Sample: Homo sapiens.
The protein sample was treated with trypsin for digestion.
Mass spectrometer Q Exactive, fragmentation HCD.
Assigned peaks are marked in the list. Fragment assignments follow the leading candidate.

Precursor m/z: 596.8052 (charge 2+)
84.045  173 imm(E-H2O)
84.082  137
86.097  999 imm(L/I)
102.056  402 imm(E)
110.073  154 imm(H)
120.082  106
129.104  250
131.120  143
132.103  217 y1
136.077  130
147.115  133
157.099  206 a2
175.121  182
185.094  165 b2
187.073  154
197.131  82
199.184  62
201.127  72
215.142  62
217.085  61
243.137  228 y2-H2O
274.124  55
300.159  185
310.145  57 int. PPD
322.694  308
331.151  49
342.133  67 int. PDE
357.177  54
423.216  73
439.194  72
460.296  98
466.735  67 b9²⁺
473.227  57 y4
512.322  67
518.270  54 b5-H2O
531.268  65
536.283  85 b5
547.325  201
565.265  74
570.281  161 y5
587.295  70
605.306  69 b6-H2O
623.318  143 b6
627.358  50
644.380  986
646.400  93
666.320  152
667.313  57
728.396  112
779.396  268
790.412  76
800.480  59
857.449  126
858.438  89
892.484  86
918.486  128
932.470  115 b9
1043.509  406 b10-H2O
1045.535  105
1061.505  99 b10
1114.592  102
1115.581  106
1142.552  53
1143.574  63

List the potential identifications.
1) SPLTHSPPDEL: 0.99

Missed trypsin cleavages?
There are none.

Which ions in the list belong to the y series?
y1, y4 and y5.